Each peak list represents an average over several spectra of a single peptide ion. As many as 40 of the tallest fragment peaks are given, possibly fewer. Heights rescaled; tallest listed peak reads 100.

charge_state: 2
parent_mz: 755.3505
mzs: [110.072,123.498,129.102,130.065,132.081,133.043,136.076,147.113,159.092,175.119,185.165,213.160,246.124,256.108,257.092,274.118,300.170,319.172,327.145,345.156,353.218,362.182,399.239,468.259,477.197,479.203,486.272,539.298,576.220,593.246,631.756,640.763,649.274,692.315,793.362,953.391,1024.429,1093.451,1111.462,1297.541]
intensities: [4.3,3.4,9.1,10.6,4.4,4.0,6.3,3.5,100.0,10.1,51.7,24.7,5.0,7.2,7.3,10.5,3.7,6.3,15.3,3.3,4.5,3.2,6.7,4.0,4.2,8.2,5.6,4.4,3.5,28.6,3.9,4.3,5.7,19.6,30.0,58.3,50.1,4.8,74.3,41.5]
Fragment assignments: 175.119 is y1, 319.172 is y3, 479.203 is y4, 593.246 is y5, 692.315 is y6, 793.362 is y7, 953.391 is y8, 477.197 is y8++, 1024.429 is y9, 1111.462 is y10, 1297.541 is y11, 649.274 is y11++, 213.160 is b2, 399.239 is b3, 486.272 is b4, 576.220 is y5-NH3, 1093.451 is y10-H2O, 640.763 is y11-NH3++, 468.259 is b4-H2O, 539.298 is b5-H2O, 185.165 is a2, 246.124 is internal WS-CO, 256.108 is internal WS-H2O, 274.118 is internal WS, 300.170 is internal IW, 327.145 is internal WSA-H2O, 345.156 is internal WSA, 133.043 is immonium C(cam), 159.092 is immonium W
Match: VIWSAC[Carbamidomethyl]TVNC[Carbamidomethyl]GSR
Probability correct: 0.99
Calculated mass: 1508.6864 Da
Share of listed intensity explained: 91%
Bonds covered: 10 of 12
From protein: Dimethyl sulfoxide reductase DmsA (dmsA, P18775)
Position in protein: 58-70
Taxon: Escherichia coli
Order taken from the database: V1-I2, G11-S12

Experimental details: The sample derives from Escherichia coli. Ion dissociation was performed by HCD.